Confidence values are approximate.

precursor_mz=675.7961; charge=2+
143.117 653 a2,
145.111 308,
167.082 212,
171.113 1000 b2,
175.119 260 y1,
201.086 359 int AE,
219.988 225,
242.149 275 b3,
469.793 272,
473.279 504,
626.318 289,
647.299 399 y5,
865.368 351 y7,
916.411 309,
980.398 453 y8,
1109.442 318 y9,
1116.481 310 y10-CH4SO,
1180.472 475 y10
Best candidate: VAAEDAM[+15.9949]DDIER, probability 99%
Elemental formula: C53H87N15O24S
Theoretical neutral mass: 1349.5769 Da
Explained intensity: 70%
Bond coverage: 6 of 11
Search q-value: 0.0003
Taxon: Physcomitrium patens
Measured neutral mass: 1349.578 Da

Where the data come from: Sample: Physcomitrium patens. Conditions of this sample: material: protonema; treatment: high light; time: 1 h; mixed genotypes: wild type background (plastid roGFP2 sensor line) and gr1 knockout. Proteins were proteolysed with trypsin. Recorded with HCD fragmentation (instrument: Q Exactive).